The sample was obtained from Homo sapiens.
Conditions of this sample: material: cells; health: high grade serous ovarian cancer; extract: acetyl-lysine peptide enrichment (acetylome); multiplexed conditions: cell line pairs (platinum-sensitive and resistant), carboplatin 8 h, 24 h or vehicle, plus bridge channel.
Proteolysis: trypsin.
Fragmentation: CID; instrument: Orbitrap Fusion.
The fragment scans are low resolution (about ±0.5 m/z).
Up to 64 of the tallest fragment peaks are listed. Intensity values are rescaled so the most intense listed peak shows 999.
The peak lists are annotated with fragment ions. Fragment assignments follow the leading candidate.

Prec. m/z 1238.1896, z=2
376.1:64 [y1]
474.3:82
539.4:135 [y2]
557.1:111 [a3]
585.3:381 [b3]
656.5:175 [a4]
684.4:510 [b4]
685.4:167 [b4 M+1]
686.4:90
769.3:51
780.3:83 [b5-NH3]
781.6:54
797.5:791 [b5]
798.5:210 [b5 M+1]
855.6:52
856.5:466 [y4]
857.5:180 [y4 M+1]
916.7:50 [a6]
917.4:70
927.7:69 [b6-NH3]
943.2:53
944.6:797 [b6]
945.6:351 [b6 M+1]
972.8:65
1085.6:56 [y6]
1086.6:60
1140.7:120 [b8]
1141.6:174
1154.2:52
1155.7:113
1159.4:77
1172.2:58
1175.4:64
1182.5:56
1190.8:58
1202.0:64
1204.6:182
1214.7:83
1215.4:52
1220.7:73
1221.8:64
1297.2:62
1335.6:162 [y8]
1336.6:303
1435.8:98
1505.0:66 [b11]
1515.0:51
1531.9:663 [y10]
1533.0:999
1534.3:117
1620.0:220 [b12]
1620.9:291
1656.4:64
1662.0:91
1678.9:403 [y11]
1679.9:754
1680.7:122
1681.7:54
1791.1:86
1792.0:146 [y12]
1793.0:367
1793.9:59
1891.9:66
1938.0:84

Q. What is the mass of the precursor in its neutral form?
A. 2474.365 Da = 2 × (m/z − 1.00728).

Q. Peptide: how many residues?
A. 16 residues.

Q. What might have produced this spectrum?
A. (+229.16)-LNQVIFPVSYNDK(+42.01)FYK(+229.16), probability 0.99

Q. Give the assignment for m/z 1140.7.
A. The peak at m/z 1140.7 is assigned to b8, which represents the first 8 residues (LNQVIFPV), charge 1+.